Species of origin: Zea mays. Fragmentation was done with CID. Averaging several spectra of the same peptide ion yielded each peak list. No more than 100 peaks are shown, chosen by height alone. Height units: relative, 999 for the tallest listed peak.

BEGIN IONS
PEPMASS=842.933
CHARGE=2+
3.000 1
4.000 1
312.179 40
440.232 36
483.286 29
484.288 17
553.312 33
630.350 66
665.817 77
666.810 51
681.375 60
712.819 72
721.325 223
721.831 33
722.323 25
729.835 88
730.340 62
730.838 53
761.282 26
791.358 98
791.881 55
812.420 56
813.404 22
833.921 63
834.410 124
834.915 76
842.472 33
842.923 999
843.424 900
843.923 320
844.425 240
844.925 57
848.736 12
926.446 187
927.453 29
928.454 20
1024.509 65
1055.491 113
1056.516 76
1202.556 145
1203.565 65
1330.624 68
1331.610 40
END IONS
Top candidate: LLQQFENMQLQHR
Confidence: near certain
Modified residues: none | Explained intensity: 88% | Residues the ladder does not order: H12-R13
Annotated peaks: 312.179 -> y2 +HR, 440.232 -> y3 +Q, 553.312 -> y4 +L, 681.375 -> y5 +Q, 812.420 -> y6 +M, 926.446 -> y7 +N, 1055.491 -> y8 +E, 1202.556 -> y9 +F, 1330.624 -> y10 +Q, 665.817 -> y10++, 729.835 -> y11++ +Q, 483.286 -> b4, 630.350 -> b5 +F, 721.325 -> y11-NH3++, 833.921 -> parent-H2O++, 834.410 -> parent-NH3++, 842.923 -> parent++, 484.288 -> b4 M+1, 721.831 -> y11-NH3++ M+1, 722.323 -> y11-NH3++ M+2, 730.340 -> y11++ M+1, 730.838 -> y11++ M+2, 834.915 -> parent-NH3++ M+1, 843.424 -> parent++ M+1, 843.923 -> parent++ M+2, 844.425 -> parent++ M+3, 927.453 -> y7 M+1, 928.454 -> y7 M+2, 1203.565 -> y9 M+1, 1331.610 -> y10 M+1